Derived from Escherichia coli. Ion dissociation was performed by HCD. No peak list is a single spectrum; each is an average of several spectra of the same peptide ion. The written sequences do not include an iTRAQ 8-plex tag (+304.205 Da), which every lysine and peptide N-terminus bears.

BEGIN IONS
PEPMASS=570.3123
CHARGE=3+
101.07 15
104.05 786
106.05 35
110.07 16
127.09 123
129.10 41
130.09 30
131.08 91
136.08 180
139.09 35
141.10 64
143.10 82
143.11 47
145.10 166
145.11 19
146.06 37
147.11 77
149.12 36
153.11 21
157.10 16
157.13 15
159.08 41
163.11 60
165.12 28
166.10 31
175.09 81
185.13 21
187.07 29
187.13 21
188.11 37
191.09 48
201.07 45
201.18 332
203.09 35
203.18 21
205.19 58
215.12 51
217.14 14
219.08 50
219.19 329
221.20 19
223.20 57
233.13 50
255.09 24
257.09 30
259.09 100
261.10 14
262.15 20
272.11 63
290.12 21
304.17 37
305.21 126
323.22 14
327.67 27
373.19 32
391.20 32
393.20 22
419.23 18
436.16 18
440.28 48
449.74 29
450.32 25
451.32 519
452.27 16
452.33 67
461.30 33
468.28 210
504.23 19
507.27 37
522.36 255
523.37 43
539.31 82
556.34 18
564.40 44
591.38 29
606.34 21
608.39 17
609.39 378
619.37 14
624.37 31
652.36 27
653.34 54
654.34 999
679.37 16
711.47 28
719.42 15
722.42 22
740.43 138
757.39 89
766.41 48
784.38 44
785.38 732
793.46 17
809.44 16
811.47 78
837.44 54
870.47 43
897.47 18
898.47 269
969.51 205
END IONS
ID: YADMLAMSAK
Confidence in the match: 0.99
PTMs: only the fixed ones
Chemical formula: C61[13C]14H125N17[15N]2O21S2
Cleavages seen: 9 of 9
Order not fixed by the main ion series: none
Peak labels: 451.32 = y1 +K; 522.36 = y2 +A; 609.39 = y3 +S; 740.43 = y4 +M; 811.47 = y5 +A; 468.28 = b1 +Y; 539.31 = b2 +A; 654.34 = b3 +D; 785.38 = b4 +M; 898.47 = b5 +L; 969.51 = b6 +A; 591.38 = y3-H2O; 722.42 = y4-H2O; 793.46 = y5-H2O; 440.28 = a1; 757.39 = a4; 870.47 = a5; 131.08 = internal-SA-CO; 157.13 = internal-LA-CO; 159.08 = internal-SA; 175.09 = internal-AM-CO; 185.13 = internal-LA; 187.07 = internal-AD; 191.09 = internal-MS-CO; 201.07 = internal-MS-H2O; 203.09 = internal-AM; 219.08 = internal-MS; 272.11 = internal-AMS-H2O; 290.12 = internal-AMS; 104.05 = imm(M); 136.08 = imm(Y); 305.21 = tag ion; 452.33 = y1 13C; 523.37 = y2 13C